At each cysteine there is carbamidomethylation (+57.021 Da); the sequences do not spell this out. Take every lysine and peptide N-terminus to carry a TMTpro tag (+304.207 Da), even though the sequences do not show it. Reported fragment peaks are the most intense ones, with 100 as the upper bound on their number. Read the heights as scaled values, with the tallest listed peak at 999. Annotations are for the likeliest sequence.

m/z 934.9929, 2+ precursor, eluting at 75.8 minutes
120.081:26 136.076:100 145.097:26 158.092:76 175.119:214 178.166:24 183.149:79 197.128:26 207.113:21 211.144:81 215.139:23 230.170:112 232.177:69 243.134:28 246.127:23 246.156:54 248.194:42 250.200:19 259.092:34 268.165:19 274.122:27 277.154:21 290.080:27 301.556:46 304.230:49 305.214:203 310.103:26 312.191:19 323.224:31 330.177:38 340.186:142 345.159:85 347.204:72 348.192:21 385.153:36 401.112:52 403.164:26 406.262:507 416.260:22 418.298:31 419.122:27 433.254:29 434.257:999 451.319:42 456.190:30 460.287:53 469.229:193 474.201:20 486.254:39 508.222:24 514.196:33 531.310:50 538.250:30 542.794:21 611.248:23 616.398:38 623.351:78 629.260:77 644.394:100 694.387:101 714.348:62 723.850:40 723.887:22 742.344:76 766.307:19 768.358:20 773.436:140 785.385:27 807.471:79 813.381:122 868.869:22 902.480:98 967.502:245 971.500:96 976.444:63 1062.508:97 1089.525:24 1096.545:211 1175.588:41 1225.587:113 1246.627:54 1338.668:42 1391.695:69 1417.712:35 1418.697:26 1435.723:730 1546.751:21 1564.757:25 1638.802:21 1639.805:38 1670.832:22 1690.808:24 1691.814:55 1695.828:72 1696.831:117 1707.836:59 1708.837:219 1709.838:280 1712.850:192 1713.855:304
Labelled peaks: y1 +R at 175.12, y2 +A at 246.16, y3 +T at 347.20, y4 +L at 460.29, y5 +Y at 623.35, y6 +A at 694.39, y7 +L at 807.47, y8 +C at 967.50, y9 +E at 1096.55, y10 +E at 1225.59, y11 +L at 1338.67, y12 +P at 1435.72, b1 +E at 434.26, b2 +P at 531.31, b3 +L at 644.39, b4 +E at 773.44, b5 +E at 902.48, b6 +C at 1062.51, b7 +L at 1175.59, b8 +A at 1246.63, y1-NH3 at 158.09, y3-NH3 at 330.18, y12-H2O at 1417.71, y12-NH3 at 1418.70, b9-H2O at 1391.70, a1 at 406.26, a3 at 616.40, internal PL-CO at 183.15, internal LT-H2O at 197.13, internal PL at 211.14, internal LT at 215.14, internal LE at 243.13, internal CL-CO at 246.13, internal EE at 259.09, internal CL at 274.12, internal YL at 277.15, internal EC at 290.08, internal PLE at 340.19, internal CLA at 345.16, internal LAY at 348.19, internal ECL-H2O at 385.15, internal EEC-H2O at 401.11, internal ECL at 403.16, internal EEC at 419.12, internal PLEE at 469.23, internal ECLA at 474.20, internal CLAY at 508.22, internal PLEEC at 629.26, internal PLEECL at 742.34, imm(Y) at 136.08, tag ion at 305.21
Top candidate: EPLEECLAYLTAR, probability 0.99
Monoisotopic mass: 1867.9674 Da
Mass error: +2.0 ppm
Share of listed intensity explained: 68%
Cleavages seen: 12 of 12
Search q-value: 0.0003
Neutral mass: 1867.971 Da
Residues the ladder does not order: none

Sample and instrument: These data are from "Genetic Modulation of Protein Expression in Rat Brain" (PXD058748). The sample comes from Rattus norvegicus. Conditions of this sample: material: whole brain. Enzyme used for proteolysis: trypsin. Instrument used: Orbitrap Fusion. Fragmentation used: HCD.